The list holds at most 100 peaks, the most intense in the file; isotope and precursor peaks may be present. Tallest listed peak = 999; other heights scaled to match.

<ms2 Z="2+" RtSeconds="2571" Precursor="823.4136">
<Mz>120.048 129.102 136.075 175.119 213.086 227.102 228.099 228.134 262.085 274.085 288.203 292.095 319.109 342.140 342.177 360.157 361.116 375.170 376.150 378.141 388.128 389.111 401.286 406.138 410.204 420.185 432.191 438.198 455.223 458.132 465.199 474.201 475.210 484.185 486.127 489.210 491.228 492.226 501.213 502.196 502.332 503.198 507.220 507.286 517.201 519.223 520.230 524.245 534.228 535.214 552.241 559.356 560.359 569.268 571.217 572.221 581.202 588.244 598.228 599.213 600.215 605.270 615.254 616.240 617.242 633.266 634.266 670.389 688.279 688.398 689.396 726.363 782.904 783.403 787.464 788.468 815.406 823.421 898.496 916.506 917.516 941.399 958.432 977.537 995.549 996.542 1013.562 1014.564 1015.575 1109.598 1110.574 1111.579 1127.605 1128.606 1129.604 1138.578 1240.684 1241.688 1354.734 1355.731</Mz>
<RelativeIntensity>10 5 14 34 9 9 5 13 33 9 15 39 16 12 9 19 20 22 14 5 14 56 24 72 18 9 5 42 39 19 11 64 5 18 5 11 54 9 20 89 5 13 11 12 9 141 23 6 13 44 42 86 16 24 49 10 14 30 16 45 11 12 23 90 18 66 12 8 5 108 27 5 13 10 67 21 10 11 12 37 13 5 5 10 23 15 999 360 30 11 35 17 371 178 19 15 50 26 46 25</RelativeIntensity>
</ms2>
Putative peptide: SGM[Oxidation]NLNPEVEGTLIR (0.99)
Modifications: oxidation on M3
Elemental formula: C68H116N20O25S
Monoisotopic mass: 1644.8141 Da
Error: -0.9 ppm
Explained intensity: 84%
Backbone bonds with an ion: 12 of 14
Protein match: Ribosome-recycling factor, mitochondrial (MRRF, Q96E11)
Species: Homo sapiens
Observed mass: 1644.813 Da
Peak labels:
- 175.119: y1
- 288.203: y2
- 401.286: y3
- 502.332: y4
- 559.356: y5
- 688.398: y6
- 787.464: y7
- 916.506: y8
- 1013.562: y9
- 507.286: y9++
- 1127.605: y10
- 1240.684: y11
- 1354.734: y12
- 292.095: b3
- 406.138: b4
- 519.223: b5
- 633.266: b6
- 958.432: b9
- 670.389: y6-H2O
- 898.496: y8-H2O
- 995.549: y9-H2O
- 1109.598: y10-H2O
- 1110.574: y10-NH3
- 228.099: b3-CH4SO
- 274.085: b3-H2O
- 342.140: b4-CH4SO
- 388.128: b4-H2O
- 389.111: b4-NH3
- 455.223: b5-CH4SO
- 501.213: b5-H2O
- 502.196: b5-NH3
- 569.268: b6-CH4SO
- 615.254: b6-H2O
- 616.240: b6-NH3
- 941.399: b9-NH3
- 378.141: a4
- 491.228: a5
- 605.270: a6
- 227.102: PE internal
- 228.134: NL internal
- 262.085: M[Oxidation]N internal
- 319.109: GM[Oxidation]N internal
- 342.177: NLN internal
- 375.170: M[Oxidation]NL internal
- 432.191: GM[Oxidation]NL internal
- 489.210: M[Oxidation]NLN internal
- 503.198: b5-NH3 M+1
- 520.230: b5 M+1
- 560.359: y5 M+1
- 617.242: b6-NH3 M+1
- 634.266: b6 M+1
- 689.396: y6 M+1
- 788.468: y7 M+1
- 917.516: y8 M+1
- 1014.564: y9 M+1
- 1015.575: y9 M+2
- 1111.579: y10-NH3 M+1
- 1128.606: y10 M+1
- 1129.604: y10 M+2
- 1241.688: y11 M+1
- 1355.731: y12 M+1

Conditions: The material is from Homo sapiens. Note that fragmentation was by HCD.